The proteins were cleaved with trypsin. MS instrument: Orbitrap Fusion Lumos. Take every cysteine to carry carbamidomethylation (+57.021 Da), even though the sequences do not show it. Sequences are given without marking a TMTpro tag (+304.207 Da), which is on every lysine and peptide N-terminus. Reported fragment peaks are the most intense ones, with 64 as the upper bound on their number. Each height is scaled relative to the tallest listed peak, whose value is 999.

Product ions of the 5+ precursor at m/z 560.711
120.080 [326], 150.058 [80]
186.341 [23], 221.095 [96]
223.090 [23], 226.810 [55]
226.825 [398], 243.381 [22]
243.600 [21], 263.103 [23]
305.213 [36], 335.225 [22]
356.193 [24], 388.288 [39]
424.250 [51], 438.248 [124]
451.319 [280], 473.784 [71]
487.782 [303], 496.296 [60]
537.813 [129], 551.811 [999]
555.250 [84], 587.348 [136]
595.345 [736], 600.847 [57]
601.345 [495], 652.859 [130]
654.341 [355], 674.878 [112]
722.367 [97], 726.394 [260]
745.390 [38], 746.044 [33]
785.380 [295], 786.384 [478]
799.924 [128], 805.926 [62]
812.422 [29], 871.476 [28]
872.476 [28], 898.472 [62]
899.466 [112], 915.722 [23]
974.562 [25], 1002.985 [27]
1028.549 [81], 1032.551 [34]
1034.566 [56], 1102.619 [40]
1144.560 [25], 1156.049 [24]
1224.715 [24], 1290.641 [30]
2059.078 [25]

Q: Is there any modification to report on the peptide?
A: No reportable modification.

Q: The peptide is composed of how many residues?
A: Length: 19 residues.

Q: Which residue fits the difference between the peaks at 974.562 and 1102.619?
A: A difference of 128.057 is observed; it matches glutamine (Q), residue mass 128.059.

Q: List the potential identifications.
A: DREGIVQVFFDPDRADALK, probability 0.99

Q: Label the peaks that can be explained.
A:
120.080 immonium F
263.103 internal FD
305.213 tag ion
438.248 b(5)++
451.319 y(1)
487.782 b(6)++
537.813 y(7)-H2O++
551.811 b(7)++
555.250 internal PDRAD
595.345 y(8)++
601.345 b(8)++
652.859 y(9)++
674.878 b(9)++
722.367 b(16)+++
726.394 y(10)++
746.044 b(17)+++
799.924 y(11)++
805.926 b(11)++
974.562 b(6)
1102.619 b(7)

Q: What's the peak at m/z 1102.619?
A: The ion at m/z 1102.619 is b(7), corresponding to the first 7 residues (DREGIVQ), charge 1+.

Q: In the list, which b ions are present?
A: b5, b6, b7, b8, b9, b11, b16 and b17.

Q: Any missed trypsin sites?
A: The enzyme failed to cut after R2 and R14, giving a count of 2.

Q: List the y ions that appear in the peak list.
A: y1, y8, y9, y10 and y11.